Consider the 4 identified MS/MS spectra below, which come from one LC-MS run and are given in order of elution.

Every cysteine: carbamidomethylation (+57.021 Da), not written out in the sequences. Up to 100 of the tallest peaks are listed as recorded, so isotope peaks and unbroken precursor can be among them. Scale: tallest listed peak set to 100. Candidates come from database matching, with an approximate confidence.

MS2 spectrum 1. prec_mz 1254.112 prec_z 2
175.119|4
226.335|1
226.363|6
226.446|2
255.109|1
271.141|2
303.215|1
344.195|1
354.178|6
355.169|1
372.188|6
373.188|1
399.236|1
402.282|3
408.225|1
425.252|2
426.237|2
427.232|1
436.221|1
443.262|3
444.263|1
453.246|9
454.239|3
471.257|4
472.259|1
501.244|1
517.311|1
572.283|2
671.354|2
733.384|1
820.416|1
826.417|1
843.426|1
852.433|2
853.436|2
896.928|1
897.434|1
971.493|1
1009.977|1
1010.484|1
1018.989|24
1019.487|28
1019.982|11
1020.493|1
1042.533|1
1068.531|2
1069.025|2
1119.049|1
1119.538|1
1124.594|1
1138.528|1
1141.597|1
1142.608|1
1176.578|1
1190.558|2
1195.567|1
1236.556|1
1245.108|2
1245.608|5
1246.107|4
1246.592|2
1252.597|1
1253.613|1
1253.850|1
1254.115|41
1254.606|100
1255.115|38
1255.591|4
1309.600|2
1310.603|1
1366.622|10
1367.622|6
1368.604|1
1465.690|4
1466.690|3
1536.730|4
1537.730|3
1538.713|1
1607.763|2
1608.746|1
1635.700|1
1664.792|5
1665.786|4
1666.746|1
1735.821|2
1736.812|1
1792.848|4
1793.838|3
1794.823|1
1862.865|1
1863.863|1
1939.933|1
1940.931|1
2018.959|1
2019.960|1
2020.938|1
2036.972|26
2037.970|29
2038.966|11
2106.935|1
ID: VGNTVPFGAGAAVGGGGGSSSSSEDVKR - 99%
From protein: Insulin receptor substrate 1 (IRS1, P35568)
Residues: 1113-1140
Residues the ladder does not order: V1-N3, G18-S21, S23-E24
Peak identities:
1254.606,precursor^2 M+1
1254.115,precursor^2
1255.115,precursor^2 M+2
2037.970,y23 M+1
1019.487,y23^2 M+1
2036.972,y23
1018.989,y23^2
2038.966,y23 M+2
1019.982,y23^2 M+2
1366.622,y15
453.246,b5-H2O
354.178,b4-H2O
1367.622,y15 M+1
372.188,b4
1664.792,y19
1245.608,precursor-NH3^2
1665.786,y19 M+1
471.257,b5
1465.690,y16
1246.107,precursor-NH3^2 M+1
175.119,y1
1536.730,y17
1792.848,y21
443.262,a5
1793.838,y21 M+1
402.282,y3
1537.730,y17 M+1
1466.690,y16 M+1
1245.108,precursor-H2O^2
1309.600,y14
1069.025,y24^2 M+1
1735.821,y20
1068.531,y24^2
271.141,b3
1607.763,y18
1010.484,y23-NH3^2
373.188,PFGA internal
1940.931,y22 M+1
501.244,PFGAGA internal
1736.812,y20 M+1
1042.533,b12
1310.603,y14 M+1
1141.597,b13
472.259,b5 M+1
971.493,b11
1195.567,y12
843.426,b9
2019.960,y23-NH3
303.215,y2
344.195,a4
517.311,y4
1020.493,y23^2 M+3
1939.933,y22
896.928,y21^2
1142.608,b13 M+1
826.417,b9-NH3
1119.049,y25^2
733.384,y6
1138.528,y11
897.434,y21^2 M+1
2018.959,y23-H2O
444.263,a5 M+1
1009.977,y23-H2O^2
820.416,y7

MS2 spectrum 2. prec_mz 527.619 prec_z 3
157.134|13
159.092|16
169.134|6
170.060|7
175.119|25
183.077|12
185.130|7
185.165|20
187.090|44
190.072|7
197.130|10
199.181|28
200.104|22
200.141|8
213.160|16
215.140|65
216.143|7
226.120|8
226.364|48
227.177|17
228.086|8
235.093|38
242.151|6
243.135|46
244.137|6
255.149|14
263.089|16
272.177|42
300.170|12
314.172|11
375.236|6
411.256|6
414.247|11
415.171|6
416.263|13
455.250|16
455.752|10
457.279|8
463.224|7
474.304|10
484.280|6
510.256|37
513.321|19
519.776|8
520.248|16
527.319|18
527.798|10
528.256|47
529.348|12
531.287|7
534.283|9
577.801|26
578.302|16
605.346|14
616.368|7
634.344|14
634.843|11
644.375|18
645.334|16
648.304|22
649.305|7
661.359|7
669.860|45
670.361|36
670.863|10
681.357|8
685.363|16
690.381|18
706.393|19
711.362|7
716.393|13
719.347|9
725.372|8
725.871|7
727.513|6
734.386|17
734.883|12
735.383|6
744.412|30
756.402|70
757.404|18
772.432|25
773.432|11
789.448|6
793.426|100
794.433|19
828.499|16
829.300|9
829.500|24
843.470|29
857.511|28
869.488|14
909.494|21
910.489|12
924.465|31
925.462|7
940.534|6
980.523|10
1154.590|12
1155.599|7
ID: LEALSSAHQLDQLR - 99%
From protein: Neuron navigator 2 (NAV2, Q8IVL1)
Residues: 1923-1936
Residues the ladder does not order: Q12-L13
Peak identities:
215.140,a2
243.135,b2
669.860,y12^2
670.361,y12^2 M+1
577.801,y10^2
772.432,y6
175.119,y1
909.494,y7
644.375,y5
734.386,y13^2
578.302,y10^2 M+1
455.250,y7^2
634.344,y11^2
416.263,y3
734.883,y13^2 M+1
910.489,y7 M+1
1154.590,y10
773.432,y6 M+1
314.172,b3
634.843,y11^2 M+1
670.863,y12^2 M+2
980.523,y8
455.752,y7^2 M+1
534.283,y9^2
725.372,y13-H2O^2
531.287,y4
216.143,a2 M+1
1155.599,y10 M+1
725.871,y13-H2O^2 M+1
244.137,b2 M+1
735.383,y13^2 M+2

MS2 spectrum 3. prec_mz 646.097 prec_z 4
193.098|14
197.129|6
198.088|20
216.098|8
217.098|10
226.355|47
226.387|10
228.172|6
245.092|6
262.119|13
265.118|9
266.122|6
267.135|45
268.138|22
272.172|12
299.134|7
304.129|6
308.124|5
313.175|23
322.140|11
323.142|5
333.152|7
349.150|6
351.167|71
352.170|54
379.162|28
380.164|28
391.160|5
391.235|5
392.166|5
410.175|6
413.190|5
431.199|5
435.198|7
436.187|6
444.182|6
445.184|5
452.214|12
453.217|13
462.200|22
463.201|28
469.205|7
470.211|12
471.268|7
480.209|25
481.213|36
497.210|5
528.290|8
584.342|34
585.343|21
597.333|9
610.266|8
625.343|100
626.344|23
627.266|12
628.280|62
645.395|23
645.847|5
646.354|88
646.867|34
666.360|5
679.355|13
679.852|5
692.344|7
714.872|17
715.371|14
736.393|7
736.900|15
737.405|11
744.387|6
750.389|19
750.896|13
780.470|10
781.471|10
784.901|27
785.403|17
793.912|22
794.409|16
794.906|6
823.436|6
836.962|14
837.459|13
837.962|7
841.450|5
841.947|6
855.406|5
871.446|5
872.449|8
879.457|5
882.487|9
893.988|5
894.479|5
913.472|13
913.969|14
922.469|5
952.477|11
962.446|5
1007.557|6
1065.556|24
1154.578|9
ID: GSQHSPTRPPVAAAAASLGSLPGPGAAR - 90%
From protein: Glucocorticoid-induced transcript 1 protein (GLCCI1, Q86VQ1)
Residues: 75-102
Residues the ladder does not order: G1-H4, P6-A14, G19-S20, P24-R28
Peak identities:
625.343,y7
784.901,b17-H2O^2
1065.556,y12-NH3
313.175,y7^2
626.344,y7 M+1
793.912,b17^2
750.389,b16^2
785.403,b17-H2O^2 M+1
714.872,b15^2
794.409,b17^2 M+1
715.371,b15^2 M+1
913.969,b20-H2O^2 M+1
679.355,b14^2
913.472,b20-H2O^2
750.896,b16^2 M+1
882.487,y10
528.290,y6
471.268,y5
794.906,b17^2 M+2
410.175,b4
841.947,b18-H2O^2 M+1
679.852,b14^2 M+1
922.469,b20^2
497.210,b5
841.450,b18-H2O^2

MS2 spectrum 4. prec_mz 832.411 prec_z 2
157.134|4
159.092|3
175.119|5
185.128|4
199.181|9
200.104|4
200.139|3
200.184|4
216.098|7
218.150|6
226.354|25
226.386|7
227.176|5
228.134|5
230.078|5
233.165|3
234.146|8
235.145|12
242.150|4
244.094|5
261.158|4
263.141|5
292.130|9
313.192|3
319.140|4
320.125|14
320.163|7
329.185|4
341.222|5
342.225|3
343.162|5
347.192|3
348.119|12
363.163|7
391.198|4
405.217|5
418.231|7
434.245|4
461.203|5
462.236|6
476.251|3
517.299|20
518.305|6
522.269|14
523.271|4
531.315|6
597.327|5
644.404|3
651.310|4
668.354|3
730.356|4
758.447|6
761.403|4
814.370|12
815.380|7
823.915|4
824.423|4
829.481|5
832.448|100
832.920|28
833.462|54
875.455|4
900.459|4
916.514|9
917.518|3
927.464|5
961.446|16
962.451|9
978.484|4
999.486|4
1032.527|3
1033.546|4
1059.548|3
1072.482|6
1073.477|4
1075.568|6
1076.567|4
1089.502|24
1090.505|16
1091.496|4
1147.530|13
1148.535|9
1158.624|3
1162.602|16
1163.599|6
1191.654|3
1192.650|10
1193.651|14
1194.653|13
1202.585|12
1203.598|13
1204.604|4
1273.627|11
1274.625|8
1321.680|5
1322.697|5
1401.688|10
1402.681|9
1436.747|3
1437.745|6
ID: VYGAAIQFYEPYSR - 99%
From protein: DENN domain-containing protein 4C (DENND4C, Q5VZ89)
Residues: 268-281
Residues the ladder does not order: V1-Y2, P11-S13
Peak identities:
1089.502,y8
1090.505,y8 M+1
961.446,y7
522.269,y4
1203.598,y9 M+1
814.370,y6
1202.585,y9
235.145,a2
1273.627,y10
1401.688,y12
292.130,YGA internal
1402.681,y12 M+1
962.451,y7 M+1
1274.625,y10 M+1
815.380,y6 M+1
320.163,b3
462.236,b5
1072.482,y8-NH3
175.119,y1
263.141,b2
651.310,y5
1204.604,y9 M+2
200.104,GAA internal
1073.477,y8-NH3 M+1
523.271,y4 M+1
391.198,b4

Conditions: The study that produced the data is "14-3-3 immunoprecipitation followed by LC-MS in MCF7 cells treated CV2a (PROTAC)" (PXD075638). The sample was obtained from Homo sapiens. Recorded for this sample: strain: MCF7; material: cells; extract: pan-14-3-3 immunoprecipitation. The proteins underwent trypsin digestion. Instrument and fragmentation method: Orbitrap Exploris 480, HCD.